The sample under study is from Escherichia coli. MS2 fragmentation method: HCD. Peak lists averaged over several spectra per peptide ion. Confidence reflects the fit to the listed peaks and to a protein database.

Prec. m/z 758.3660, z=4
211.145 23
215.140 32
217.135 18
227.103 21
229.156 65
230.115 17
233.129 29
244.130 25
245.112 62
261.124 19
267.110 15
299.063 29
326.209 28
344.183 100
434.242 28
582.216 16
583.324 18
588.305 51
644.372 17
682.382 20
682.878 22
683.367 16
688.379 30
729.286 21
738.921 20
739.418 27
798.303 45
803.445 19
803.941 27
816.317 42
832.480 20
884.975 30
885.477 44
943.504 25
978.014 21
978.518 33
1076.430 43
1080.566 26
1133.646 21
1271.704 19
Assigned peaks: {"943.504": "y8", "1080.566": "y9 +H", "682.382": "y12²⁺ +GLL", "738.921": "y13²⁺ +L", "803.445": "y14²⁺ +E", "884.975": "y15²⁺ +Y", "978.014": "y16²⁺ +W", "267.110": "b2 +EH", "582.216": "b5 +ADE", "729.286": "b6 +F", "816.317": "b7 +S", "1076.430": "b9 +PY", "229.156": "y2-NH3", "798.303": "b7-H2O", "233.129": "internal-PY-CO", "261.124": "internal-PY", "682.878": "y12²⁺ M+1", "739.418": "y13²⁺ M+1", "803.941": "y14²⁺ M+1", "885.477": "y15²⁺ M+1", "978.518": "y16²⁺ M+1"}
First choice: EHADEFSPYWYELGLLHFLNGEHVK
Confidence: 0.99
Other possibilities: none
Modified residues: none
Formula: C143H196N34O40
Calculated mass: 3029.4348 Da
Backbone bonds with an ion: 11 of 24